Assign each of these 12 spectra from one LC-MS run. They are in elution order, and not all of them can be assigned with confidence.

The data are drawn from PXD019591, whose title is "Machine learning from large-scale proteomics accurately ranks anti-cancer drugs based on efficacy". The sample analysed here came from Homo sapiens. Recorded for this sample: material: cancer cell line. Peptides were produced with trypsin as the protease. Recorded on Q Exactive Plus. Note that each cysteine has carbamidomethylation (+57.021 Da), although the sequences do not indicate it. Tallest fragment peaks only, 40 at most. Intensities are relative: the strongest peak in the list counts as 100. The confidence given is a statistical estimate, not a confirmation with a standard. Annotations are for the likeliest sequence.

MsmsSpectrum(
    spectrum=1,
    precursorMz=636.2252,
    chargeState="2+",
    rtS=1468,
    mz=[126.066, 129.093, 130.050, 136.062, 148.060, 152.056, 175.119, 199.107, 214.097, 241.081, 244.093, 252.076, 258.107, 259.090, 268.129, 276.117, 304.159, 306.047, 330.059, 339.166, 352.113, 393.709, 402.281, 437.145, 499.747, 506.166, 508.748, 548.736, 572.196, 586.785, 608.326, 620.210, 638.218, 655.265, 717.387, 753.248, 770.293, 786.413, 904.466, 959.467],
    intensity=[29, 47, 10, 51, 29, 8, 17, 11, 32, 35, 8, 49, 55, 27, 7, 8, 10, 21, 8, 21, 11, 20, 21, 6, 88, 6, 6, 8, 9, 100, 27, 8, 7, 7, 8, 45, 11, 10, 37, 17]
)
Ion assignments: 148.060 = y1 +E | 276.117 = y2 +Q | 199.107 = b2 +TP | 437.145 = b4 +S(ph)A | 638.218 = b6 +SN | 753.248 = b7 +D | 130.050 = y1-H2O | 258.107 = y2-H2O | 259.090 = y2-NH3 | 268.129 = b3-H3PO4 | 339.166 = b4-H3PO4 | 506.166 = b5-H2O | 620.210 = b6-H2O | 655.265 = b7-H3PO4 | 770.293 = b8-H3PO4
Hits:
* TPS(ph)ASNDDQQE (confidence 0.70)
* T(ph)PSASNDDQQE (confidence 0.20)
The fragments leave the site open.

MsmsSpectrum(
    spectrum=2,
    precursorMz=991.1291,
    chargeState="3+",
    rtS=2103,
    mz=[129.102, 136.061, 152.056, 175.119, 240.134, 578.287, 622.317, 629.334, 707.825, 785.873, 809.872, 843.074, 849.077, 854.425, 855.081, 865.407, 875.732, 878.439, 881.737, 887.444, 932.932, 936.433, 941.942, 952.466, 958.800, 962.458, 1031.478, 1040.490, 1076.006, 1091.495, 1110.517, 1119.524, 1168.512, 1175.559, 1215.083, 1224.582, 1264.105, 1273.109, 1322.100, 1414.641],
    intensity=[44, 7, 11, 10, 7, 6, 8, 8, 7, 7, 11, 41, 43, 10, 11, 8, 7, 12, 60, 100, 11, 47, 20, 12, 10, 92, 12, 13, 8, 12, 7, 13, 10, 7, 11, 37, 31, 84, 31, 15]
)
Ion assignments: 175.119 = y1 +R | 578.287 = y6 | 865.407 = y9 +TGE | 1091.495 = y11 +PE | 1414.641 = y14 +PPE | 707.825 = y14^2 | 785.873 = y15^2 +R | 962.458 = y18^2 +PQQ | 1168.512 = y22^2 | 1322.100 = y25^2 +PPL | 881.737 = y25^3 | 1040.490 = y20-H3PO4^2 | 1076.006 = y21-H3PO4^2 | 1119.524 = y22-H3PO4^2 | 1224.582 = y24-H3PO4^2 | 1273.109 = y25-H3PO4^2
Hits:
* AEKPPLSASS(ph)PQQRPPEPETGESAGTSR (confidence 0.75)
* AEKPPLSAS(ph)SPQQRPPEPETGESAGTSR (confidence 0.15)
The fragments leave the site open.

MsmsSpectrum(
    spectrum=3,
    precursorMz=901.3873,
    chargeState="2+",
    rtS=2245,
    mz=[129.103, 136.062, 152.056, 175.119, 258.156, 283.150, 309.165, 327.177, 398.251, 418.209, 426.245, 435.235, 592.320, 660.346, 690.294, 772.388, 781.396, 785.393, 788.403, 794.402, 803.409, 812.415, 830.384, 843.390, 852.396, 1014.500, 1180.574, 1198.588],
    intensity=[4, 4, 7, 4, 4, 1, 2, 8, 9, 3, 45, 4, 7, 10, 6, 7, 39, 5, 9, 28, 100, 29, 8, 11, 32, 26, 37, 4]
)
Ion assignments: 175.119 = y1 +R | 435.235 = y3 +PY | 660.346 = y5 +PQ | 788.403 = y6 +Q | 1014.500 = y8 +PE | 258.156 = b2 +RT | 418.209 = y3-NH3 | 1180.574 = y10-H3PO4 | 327.177 = b3-H3PO4 | 426.245 = b4-H3PO4 | 690.294 = b6-H3PO4 | 852.396 = precursor-H3PO4^2
Hits:
* RTS(ph)VPS(ph)PEQPQPYR (confidence 0.90)
* RT(ph)SVPS(ph)PEQPQPYR (confidence 0.10)
The fragments leave the site open.
Modifications: phosphorylation on S3 and phosphorylation on S6; Theoretical neutral mass: 1800.7597 Da

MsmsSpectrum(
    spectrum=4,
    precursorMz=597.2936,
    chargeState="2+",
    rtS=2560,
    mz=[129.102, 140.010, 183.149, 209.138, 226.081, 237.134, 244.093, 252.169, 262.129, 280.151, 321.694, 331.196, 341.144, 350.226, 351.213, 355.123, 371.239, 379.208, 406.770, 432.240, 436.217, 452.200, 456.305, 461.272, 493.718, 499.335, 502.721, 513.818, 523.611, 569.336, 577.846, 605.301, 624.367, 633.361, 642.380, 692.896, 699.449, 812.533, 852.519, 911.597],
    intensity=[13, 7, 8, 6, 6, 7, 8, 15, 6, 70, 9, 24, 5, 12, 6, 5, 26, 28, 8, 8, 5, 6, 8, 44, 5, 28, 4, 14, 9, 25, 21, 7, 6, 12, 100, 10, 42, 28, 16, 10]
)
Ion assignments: 331.196 = y3 +PSK | 432.240 = y4 +T | 642.380 = y6 +PL | 321.694 = y6^2 | 852.519 = y8 +PI | 129.102 = y1-H2O | 624.367 = y6-H2O | 461.272 = y9-H3PO4^2 | 244.093 = b3-H3PO4 | 341.144 = b4-H3PO4
Hits:
* SSS(ph)PIPLTPSK (confidence 0.95)
Modifications: phosphorylation on S3; Theoretical neutral mass: 1192.5741 Da

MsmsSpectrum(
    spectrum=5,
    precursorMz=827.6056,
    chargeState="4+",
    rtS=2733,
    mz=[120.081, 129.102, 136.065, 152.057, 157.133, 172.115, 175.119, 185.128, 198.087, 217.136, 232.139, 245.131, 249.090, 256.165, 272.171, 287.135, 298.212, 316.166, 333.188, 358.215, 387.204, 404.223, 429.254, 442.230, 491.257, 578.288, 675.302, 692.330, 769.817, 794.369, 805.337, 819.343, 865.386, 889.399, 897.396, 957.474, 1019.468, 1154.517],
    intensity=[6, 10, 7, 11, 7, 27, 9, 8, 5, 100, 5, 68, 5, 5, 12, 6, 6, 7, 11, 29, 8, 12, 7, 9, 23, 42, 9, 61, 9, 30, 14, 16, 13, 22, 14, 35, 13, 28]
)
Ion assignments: 175.119 = y1 +R | 232.139 = y2 +G | 333.188 = y3 +T | 404.223 = y4 +A | 491.257 = y5 +S | 578.288 = y6 +S | 692.330 = y7 +N | 245.131 = b2 +ML | 358.215 = b3 +L | 429.254 = b4 +A | 316.166 = y3-NH3 | 675.302 = y7-NH3 | 1154.517 = y11-H3PO4 | 217.136 = a2 | 157.133 = internal LA-CO | 185.128 = internal LA | 256.165 = internal LAA | 287.135 = internal AAGS | 298.212 = internal LLA
Hits:
* MLLAAGSAASGNNHRDDDTASVT(ph)S(ph)LNSSATGR (confidence 0.20)
* MLLAAGSAASGNNHRDDDTAS(ph)VTS(ph)LNSSATGR (confidence 0.10)
* MLLAAGSAASGNNHRDDDTAS(ph)VT(ph)SLNSSATGR (confidence 0.10)
* MLLAAGS(ph)AASGNNHRDDDTASVT(ph)SLNSSATGR (confidence 0.10)
The fragments leave the site open.

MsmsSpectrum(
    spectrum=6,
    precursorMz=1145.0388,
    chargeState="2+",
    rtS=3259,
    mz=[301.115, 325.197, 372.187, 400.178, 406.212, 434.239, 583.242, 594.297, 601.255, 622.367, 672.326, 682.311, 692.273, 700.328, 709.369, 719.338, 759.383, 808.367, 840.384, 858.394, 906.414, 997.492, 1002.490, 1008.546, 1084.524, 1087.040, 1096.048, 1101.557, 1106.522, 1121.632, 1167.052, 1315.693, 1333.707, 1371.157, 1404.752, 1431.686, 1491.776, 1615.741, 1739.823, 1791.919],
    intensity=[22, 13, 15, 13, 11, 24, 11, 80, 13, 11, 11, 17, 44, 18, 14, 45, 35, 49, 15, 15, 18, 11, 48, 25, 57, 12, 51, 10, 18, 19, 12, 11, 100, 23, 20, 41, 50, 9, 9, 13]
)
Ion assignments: 906.414 = y8 | 1106.522 = y10 +SL | 1431.686 = y13 +PDI | 301.115 = b4 | 400.178 = b5 +V | 601.255 = b8 +SGG | 700.328 = b9 +V | 858.394 = b11 +SA | 622.367 = y6-H3PO4 | 1008.546 = y10-H3PO4 | 1121.632 = y11-H3PO4 | 1333.707 = y13-H3PO4 | 1404.752 = y14-H3PO4 | 1491.776 = y15-H3PO4 | 1791.919 = y19-H3PO4 | 583.242 = b8-H2O | 682.311 = b9-H2O | 840.384 = b11-H2O | 372.187 = a5 | 672.326 = a9 | 1096.048 = precursor-H3PO4^2
Hits:
* GGADVSGGVSAPDISLGEGHLS(ph)VK (confidence 0.90)
Modifications: phosphorylation on S22; Theoretical neutral mass: 2288.0686 Da

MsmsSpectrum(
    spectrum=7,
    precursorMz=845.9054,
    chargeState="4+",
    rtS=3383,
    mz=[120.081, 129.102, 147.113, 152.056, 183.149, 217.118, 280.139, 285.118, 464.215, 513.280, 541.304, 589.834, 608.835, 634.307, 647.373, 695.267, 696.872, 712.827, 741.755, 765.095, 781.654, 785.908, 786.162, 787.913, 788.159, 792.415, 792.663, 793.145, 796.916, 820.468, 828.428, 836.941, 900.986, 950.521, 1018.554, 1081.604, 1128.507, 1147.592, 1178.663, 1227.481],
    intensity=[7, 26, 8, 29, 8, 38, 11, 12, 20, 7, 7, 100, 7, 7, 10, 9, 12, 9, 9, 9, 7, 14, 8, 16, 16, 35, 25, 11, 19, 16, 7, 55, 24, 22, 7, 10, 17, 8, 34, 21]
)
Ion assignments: 147.113 = y1 +K | 647.373 = y6 | 1018.554 = y9 +ENK | 1147.592 = y10 +E | 836.941 = y15^2 | 900.986 = y16^2 +K | 950.521 = y17^2 +V | 741.755 = y20^3 +PLL | 129.102 = y1-H2O | 828.428 = y15-NH3^2 | 695.267 = b7-H3PO4
Hits:
* TGS(ph)DHTNPTS(ph)PLLVKPSDLLEENKINSSVK (confidence 0.30)
* TGSDHT(ph)NPTS(ph)PLLVKPSDLLEENKINSSVK (confidence 0.20)
* T(ph)GSDHTNPTS(ph)PLLVKPSDLLEENKINSSVK (confidence 0.20)
* TGSDHTNPT(ph)S(ph)PLLVKPSDLLEENKINSSVK (confidence 0.10)
The fragments leave the site open.

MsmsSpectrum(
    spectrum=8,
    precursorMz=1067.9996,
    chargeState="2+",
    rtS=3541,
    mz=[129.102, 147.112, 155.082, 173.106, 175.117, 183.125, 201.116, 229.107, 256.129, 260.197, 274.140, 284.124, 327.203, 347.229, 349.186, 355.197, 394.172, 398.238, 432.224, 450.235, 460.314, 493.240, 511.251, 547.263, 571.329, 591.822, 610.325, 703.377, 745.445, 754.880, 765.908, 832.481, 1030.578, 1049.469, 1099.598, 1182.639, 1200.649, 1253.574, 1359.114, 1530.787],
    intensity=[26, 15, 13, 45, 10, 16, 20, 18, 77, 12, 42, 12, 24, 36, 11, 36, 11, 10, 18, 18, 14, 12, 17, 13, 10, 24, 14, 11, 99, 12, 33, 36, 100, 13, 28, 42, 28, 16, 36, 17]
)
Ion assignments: 147.112 = y1 +K | 260.197 = y2 +L | 347.229 = y3 +S | 460.314 = y4 +L | 745.445 = y7 +PST | 832.481 = y8 +S | 1030.578 = y10 +PT | 754.880 = y14^2 | 274.140 = b3 +TAT | 129.102 = y1-H2O | 1099.598 = y11-H3PO4 | 1200.649 = y12-H3PO4 | 155.082 = b2-H2O | 256.129 = b3-H2O | 355.197 = b4-H2O
Hits:
* TATVSS(ph)PLTS(ph)PTSPSTLSLK (confidence 0.65)
* TATVS(ph)SPLTS(ph)PTSPSTLSLK (confidence 0.30)
The fragments leave the site open.

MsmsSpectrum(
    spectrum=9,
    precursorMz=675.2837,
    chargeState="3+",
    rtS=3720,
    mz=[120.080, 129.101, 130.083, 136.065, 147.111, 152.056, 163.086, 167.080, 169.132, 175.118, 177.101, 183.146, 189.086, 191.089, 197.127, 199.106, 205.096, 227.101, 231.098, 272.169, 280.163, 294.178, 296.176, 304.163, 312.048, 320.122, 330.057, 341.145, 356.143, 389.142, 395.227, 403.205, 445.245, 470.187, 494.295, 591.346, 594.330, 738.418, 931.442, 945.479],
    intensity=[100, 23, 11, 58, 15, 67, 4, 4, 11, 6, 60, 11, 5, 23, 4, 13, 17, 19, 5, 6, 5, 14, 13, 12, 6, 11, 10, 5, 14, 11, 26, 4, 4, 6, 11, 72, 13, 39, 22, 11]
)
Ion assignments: 147.111 = y1 +K | 294.178 = y2 +F | 395.227 = y3 +T | 494.295 = y4 +V | 591.346 = y5 +P | 296.176 = y5^2 | 738.418 = y6 +F | 205.096 = b2 +GF | 320.122 = b3 +D | 129.101 = y1-H2O | 130.083 = y1-NH3 | 177.101 = a2 | 169.132 = internal PV-CO | 197.127 = internal PV | 199.106 = internal PE-CO | 227.101 = internal PE | 341.145 = internal NPE | 356.143 = internal PEE | 445.245 = internal FPVT | 470.187 = internal NPEE | 120.080 = F immonium
Hits:
* GFDNPEENS(ph)SEFPVTFK (confidence 0.55)
* GFDNPEENSS(ph)EFPVTFK (confidence 0.45)
The fragments leave the site open.

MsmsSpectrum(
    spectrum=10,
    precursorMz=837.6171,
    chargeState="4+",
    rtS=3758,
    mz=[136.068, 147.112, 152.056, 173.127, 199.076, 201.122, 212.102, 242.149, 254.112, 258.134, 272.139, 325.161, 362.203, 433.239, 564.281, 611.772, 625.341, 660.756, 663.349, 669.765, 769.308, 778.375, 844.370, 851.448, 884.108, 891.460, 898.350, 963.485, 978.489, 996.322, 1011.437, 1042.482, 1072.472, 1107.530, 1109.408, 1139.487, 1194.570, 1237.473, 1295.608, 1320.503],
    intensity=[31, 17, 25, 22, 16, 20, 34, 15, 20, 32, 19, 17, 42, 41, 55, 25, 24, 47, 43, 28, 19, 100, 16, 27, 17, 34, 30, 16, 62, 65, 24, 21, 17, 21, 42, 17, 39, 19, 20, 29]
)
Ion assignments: 147.112 = y1 +K | 362.203 = y3 +SQ | 433.239 = y4 +A | 564.281 = y5 +M | 663.349 = y6 +V | 778.375 = y7 +D | 891.460 = y8 +L | 978.489 = y9 +S | 1107.530 = y10 +E | 1194.570 = y11 +S | 1295.608 = y12 +T | 272.139 = b2 +DR | 996.322 = b8 | 1109.408 = b9 +L | 1237.473 = b10 +Q | 669.765 = b11^2 +T | 769.308 = b7-H3PO4 | 898.350 = b8-H3PO4 | 1011.437 = b9-H3PO4 | 1139.487 = b10-H3PO4 | 1320.503 = b11-H2O | 660.756 = b11-H2O^2 | 173.127 = internal SL-CO | 201.122 = internal SL | 242.149 = internal LQ
Hits:
* DRPSES(ph)DELQTIQEDSAATSESLDVMASQK (confidence 0.50)
* DRPS(ph)ESDELQTIQEDSAATSESLDVMASQK (confidence 0.50)
The fragments leave the site open.

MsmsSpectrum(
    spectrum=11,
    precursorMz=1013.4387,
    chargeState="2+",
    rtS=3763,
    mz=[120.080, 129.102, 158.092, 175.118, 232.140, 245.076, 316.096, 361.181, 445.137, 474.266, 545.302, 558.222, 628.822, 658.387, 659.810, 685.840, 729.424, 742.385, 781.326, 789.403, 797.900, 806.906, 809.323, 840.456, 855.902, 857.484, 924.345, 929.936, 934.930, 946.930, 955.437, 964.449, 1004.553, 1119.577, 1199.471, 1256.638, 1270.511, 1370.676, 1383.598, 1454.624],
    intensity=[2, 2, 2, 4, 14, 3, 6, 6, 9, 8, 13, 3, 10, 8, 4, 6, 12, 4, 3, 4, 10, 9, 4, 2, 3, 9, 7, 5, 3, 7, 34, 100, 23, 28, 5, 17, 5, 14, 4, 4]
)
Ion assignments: 175.118 = y1 +R | 232.140 = y2 +G | 361.181 = y3 +E | 474.266 = y4 +L | 545.302 = y5 +A | 658.387 = y6 +L | 729.424 = y7 +A | 857.484 = y8 +Q | 1004.553 = y9 +F | 1119.577 = y10 +D | 1256.638 = y11 +H | 628.822 = y11^2 | 1370.676 = y12 +N | 685.840 = y12^2 | 742.385 = y13^2 +L | 806.906 = y14^2 +E | 929.936 = y16^2 +MD | 158.092 = y1-NH3 | 840.456 = y8-NH3 | 797.900 = y14-H2O^2 | 855.902 = y15-NH3^2 | 316.096 = b3-H3PO4 | 445.137 = b4-H3PO4 | 558.222 = b5-H3PO4 | 809.323 = b7-H3PO4 | 924.345 = b8-H3PO4 | 1199.471 = b10-H3PO4 | 1270.511 = b11-H3PO4 | 1383.598 = b12-H3PO4 | 1454.624 = b13-H3PO4 | 964.449 = precursor-H3PO4^2 | 245.076 = internal DE | 120.080 = F immonium
Hits:
* S(ph)MDELNHDFQALALEGR (confidence 0.99)
Modifications: phosphorylation on S1; Theoretical neutral mass: 2024.8663 Da

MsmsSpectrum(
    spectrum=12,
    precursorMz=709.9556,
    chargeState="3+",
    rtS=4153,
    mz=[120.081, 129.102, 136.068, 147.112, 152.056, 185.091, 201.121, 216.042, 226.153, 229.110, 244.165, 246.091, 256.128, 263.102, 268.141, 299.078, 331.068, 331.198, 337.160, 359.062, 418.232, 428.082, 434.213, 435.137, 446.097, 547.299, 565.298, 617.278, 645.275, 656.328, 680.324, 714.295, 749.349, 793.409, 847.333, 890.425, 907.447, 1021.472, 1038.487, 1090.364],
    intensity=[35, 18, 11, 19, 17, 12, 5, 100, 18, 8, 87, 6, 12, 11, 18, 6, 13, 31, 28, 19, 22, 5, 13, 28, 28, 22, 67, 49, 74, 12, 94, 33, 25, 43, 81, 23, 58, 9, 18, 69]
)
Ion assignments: 147.112 = y1 +K | 244.165 = y2 +P | 331.198 = y3 +S | 418.232 = y4 +S | 565.298 = y5 +F | 680.324 = y6 +D | 793.409 = y7 +L | 907.447 = y8 +N | 1038.487 = y9 +M | 268.141 = b2 +(pyro)-QR | 435.137 = b3 +S(ph) | 645.275 = b5 +PL | 847.333 = b7 +SD | 1090.364 = b8 +Y(ph) | 129.102 = y1-H2O | 226.153 = y2-H2O | 890.425 = y8-NH3 | 1021.472 = y9-NH3 | 337.160 = b3-H3PO4 | 434.213 = b4-H3PO4 | 547.299 = b5-H3PO4 | 714.295 = b6-H2O | 749.349 = b7-H3PO4 | 617.278 = a5 | 185.091 = internal SP | 246.091 = internal MN | 263.102 = internal DF | 331.068 = internal DY(ph)-CO | 359.062 = internal DY(ph) | 428.082 = internal SDY(ph)-H2O | 446.097 = internal SDY(ph) | 120.081 = F immonium | 216.042 = Y(ph) immonium
Hits:
* (pyro)-QRS(ph)PLSDY(ph)MNLDFSSPK (confidence 0.85)
* (pyro)-QRS(ph)PLS(ph)DYMNLDFSSPK (confidence 0.15)
The fragments leave the site open.
Modifications: cyclisation to pyroglutamate on the N-terminus, phosphorylation on S3 and phosphorylation on Y8; Theoretical neutral mass: 2126.8421 Da